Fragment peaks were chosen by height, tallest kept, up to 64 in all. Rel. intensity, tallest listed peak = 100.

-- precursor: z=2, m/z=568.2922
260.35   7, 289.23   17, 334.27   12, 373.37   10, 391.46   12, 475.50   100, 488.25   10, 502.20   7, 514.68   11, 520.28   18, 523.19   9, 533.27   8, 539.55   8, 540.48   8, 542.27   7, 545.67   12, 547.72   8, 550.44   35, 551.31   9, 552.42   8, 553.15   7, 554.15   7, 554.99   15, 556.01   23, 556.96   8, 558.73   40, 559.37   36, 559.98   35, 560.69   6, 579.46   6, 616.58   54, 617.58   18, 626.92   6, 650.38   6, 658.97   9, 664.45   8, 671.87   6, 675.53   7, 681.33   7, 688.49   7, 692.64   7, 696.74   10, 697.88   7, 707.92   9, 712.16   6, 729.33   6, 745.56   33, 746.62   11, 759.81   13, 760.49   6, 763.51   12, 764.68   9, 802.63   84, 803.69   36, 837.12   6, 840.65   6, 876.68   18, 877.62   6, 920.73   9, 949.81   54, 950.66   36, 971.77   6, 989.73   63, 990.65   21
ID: N[Deamidated]AFGEGWLIK
How sure: 95%
PTMs: deamidation on N1 | Elemental formula: C54H78N12O15 | Explained intensity: 55% | Bonds covered: 7 of 9 | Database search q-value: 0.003 | Measured neutral mass: 1134.570 Da | Stretches of unproven order: N1-A2, G6-W7
Marked peaks:
  475.50 y8(2+)
  802.63 y7
  989.73 b9
  616.58 y5
  949.81 y8
  950.66 y8 iso1
  803.69 y7 iso1
  745.56 y6
  990.65 b9 iso1
  876.68 b8
  617.58 y5 iso1
  520.28 b5
  391.46 b4
  334.27 b3
  763.51 b7
  746.62 y6 iso1
  373.37 y3 or b4-H2O
  260.35 y2
  971.77 b9-H2O
  877.62 b8 iso1

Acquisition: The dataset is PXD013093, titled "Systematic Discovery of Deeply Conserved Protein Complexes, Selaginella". Origin (species): Selaginella moellendorffii. Recorded for this sample: run type: fraction series; material: green tissue; extract: native protein extract, size exclusion chromatography; fraction: SEC fraction 23. Protease: trypsin. Measurements were performed with Orbitrap Fusion Lumos as the instrument. Fragment m/z values are accurate only to about 0.5.